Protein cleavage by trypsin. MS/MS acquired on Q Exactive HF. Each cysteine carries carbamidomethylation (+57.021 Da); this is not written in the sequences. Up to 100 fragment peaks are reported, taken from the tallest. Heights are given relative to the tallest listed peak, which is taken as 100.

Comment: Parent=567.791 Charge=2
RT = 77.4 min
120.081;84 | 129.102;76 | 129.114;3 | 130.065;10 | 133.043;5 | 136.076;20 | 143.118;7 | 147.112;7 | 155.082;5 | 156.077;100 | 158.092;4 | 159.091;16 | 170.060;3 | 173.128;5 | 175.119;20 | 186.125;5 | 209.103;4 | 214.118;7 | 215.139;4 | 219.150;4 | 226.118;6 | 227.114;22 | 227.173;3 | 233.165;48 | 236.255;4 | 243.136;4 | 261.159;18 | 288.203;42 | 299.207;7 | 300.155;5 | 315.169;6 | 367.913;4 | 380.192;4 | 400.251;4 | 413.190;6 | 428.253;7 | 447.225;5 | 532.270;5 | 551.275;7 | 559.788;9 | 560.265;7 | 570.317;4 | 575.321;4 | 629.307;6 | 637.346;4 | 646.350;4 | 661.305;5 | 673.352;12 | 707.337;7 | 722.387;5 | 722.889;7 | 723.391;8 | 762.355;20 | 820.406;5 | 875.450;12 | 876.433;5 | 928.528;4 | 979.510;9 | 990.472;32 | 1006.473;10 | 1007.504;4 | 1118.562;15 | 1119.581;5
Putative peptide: KGELFFWAH (prob. 99%)
Modified residues: none | Formula: C57H75N13O12 | Explained intensity: 38% | Cleavages seen: 8 of 8 | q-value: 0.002 | Precursor neutral mass: 1133.567 Da | Order not fixed by the main ion series: none
Fragment assignments: 120.081 [F immonium]; 156.077 [y1]; 159.091 [W immonium]; 186.125 [b2]; 209.103 [y2-H2O]; 227.114 [y2]; 300.155 [int GEL]; 315.169 [b3]; 413.190 [y3]; 428.253 [b4]; 447.225 [int GELF]; 560.265 [y4]; 575.321 [b5]; 707.337 [y5]; 722.387 [b6]; 820.406 [y6]; 979.510 [b8]; 1006.473 [y8]